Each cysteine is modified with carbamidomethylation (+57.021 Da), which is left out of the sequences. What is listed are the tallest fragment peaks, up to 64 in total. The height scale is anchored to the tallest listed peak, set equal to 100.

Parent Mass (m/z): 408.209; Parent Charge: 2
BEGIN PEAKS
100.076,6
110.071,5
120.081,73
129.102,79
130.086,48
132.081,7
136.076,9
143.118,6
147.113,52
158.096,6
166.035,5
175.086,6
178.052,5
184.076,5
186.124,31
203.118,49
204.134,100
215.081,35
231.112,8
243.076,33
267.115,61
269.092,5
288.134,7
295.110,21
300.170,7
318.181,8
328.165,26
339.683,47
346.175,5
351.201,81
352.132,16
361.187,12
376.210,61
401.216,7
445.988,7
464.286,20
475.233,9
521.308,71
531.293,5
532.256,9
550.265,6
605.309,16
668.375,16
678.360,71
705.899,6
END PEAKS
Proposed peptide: M[+15.9949]FGLFGK [99%]
Modified residues: oxidation on M1; Formula: C39H58N8O9S; Intensity explained: 66%; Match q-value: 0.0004; Protein: Hydroxylamine reductase (hcp, B9LA15); Residues: 1-7; Measured neutral mass: 814.403 Da
Fragment assignments: F immonium (120.081), y_1-H2O (129.102), y_1-NH3 (130.086), y_1 (147.113), y_2-H2O (186.124), y_2 (204.134), b_2-CH4SO (231.112), a_2 (267.115), b_3-CH4SO (288.134), b_2 (295.110), internal FGL (318.181), y_3 (351.201), b_3 (352.132), precursor-CH4SO^2 (376.210), b_4-CH4SO (401.216), y_4 (464.286), y_5 (521.308), b_6-CH4SO (605.309), y_6 (668.375)

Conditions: Species: Nautilia sp. PV-1. Recorded for this sample: strain: PV-1; material: cells; genome: NZ_CP026530. Digest: trypsin. The data come from Q Exactive HF.